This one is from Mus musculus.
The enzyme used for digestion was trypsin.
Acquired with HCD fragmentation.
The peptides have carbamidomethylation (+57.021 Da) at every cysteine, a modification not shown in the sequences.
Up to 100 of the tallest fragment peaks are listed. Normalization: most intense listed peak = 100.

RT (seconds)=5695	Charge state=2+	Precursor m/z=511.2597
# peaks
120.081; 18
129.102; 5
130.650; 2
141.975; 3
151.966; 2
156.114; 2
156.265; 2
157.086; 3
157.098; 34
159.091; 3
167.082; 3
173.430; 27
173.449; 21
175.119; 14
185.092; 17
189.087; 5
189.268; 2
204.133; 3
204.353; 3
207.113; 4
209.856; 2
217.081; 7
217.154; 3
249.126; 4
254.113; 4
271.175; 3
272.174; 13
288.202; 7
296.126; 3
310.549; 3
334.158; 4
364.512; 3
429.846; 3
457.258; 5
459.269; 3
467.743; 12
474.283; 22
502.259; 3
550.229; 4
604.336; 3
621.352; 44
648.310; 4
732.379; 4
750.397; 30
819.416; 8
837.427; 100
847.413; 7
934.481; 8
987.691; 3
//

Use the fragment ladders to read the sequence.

Precursor record: m/z 511.2597 | charge 2+ | neutral mass 1020.505 Da.

The y ions, taken from the C-terminus, build up from water plus a proton (19.018):
y1 175.119: +156.101 = R
y2 288.202: +113.083 = L/I
y3 474.283: +186.081 = W
y4 621.352: +147.069 = F
y5 750.397: +129.045 = E
y6 837.427: +87.030 = S
y7 934.481: +97.054 = P
Step from the final y ion to the whole peptide (MH+): 87.03 = S

Matched peptide: SPSEFWIR. Calculated mass: 1020.503 Da. The masses do not tell L from I, so that choice is not read from the ladders.

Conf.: 99%
Annotated peaks:
120.081 → immonium F
157.098 → a2
159.091 → immonium W
167.082 → b2-H2O
175.119 → y1
185.092 → b2
189.087 → internal-SE-CO
217.081 → internal-SE
254.113 → b3-H2O
271.175 → y2-NH3
288.202 → y2
334.158 → internal-FW
457.258 → y3-NH3
467.743 → y7++
474.283 → y3
502.259 → prec-H2O++
550.229 → internal-SEFW
621.352 → y4
732.379 → y5-H2O
750.397 → y5
819.416 → y6-H2O
837.427 → y6
934.481 → y7